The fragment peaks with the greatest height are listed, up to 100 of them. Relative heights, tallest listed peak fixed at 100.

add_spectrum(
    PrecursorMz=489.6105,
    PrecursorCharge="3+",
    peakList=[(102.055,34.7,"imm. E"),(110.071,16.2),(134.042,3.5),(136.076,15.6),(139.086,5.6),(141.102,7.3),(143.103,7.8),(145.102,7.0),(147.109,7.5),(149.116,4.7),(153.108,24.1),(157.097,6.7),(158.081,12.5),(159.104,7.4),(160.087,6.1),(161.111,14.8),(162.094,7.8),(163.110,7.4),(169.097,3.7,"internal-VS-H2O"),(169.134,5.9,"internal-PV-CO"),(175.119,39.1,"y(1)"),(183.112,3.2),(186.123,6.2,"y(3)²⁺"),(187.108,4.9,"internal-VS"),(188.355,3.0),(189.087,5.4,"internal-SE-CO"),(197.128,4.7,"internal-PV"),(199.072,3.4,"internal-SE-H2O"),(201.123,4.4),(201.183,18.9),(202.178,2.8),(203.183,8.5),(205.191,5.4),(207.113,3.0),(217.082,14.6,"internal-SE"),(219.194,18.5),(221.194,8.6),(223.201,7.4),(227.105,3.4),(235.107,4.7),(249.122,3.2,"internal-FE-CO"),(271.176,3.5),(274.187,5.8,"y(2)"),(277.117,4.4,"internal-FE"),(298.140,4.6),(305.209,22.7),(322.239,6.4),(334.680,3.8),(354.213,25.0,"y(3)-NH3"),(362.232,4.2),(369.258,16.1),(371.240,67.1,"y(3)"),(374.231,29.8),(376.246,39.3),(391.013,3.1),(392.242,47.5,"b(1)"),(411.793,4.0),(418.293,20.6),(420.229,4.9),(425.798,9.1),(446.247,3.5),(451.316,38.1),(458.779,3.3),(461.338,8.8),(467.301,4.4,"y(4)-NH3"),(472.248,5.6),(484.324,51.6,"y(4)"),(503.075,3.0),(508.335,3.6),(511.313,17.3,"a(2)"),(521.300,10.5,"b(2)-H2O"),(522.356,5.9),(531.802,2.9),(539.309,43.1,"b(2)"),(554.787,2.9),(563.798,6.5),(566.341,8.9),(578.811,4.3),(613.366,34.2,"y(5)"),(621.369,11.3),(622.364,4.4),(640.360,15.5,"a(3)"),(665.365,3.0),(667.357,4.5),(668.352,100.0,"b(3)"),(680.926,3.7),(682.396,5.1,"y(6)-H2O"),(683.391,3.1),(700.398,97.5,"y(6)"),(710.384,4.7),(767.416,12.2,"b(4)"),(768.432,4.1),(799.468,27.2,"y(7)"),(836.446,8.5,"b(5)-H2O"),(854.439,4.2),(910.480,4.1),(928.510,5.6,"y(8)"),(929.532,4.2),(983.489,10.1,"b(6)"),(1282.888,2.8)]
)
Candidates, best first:
* (itraq8)-SFEVSELPVR (prob. 99%)
PTMs: an iTRAQ 8-plex tag on the N-terminus
Formula: C59[13C]7H107N16[15N]O20
Source protein: Beta'-coat protein (PTTT1_LOCUS12462, A0A8J9X1M2)
Protein positions: 51-60

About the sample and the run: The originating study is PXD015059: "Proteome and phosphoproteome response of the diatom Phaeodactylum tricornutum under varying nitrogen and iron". The specimen is from Phaeodactylum tricornutum. Sample details: material: cells. The sample was digested using trypsin. Source instrument: LTQ Orbitrap Velos.